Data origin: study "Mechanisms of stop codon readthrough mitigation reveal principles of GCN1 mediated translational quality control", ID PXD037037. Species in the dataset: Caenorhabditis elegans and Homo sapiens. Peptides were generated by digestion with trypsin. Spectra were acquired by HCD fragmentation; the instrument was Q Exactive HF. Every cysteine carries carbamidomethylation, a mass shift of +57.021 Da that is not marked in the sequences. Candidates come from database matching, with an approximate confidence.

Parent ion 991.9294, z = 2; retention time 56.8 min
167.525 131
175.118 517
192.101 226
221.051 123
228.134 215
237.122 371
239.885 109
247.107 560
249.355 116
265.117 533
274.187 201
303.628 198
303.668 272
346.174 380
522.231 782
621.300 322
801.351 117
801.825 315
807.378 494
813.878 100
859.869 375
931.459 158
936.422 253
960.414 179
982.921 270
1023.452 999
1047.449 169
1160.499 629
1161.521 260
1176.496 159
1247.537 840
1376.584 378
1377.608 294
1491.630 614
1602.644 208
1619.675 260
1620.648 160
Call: none found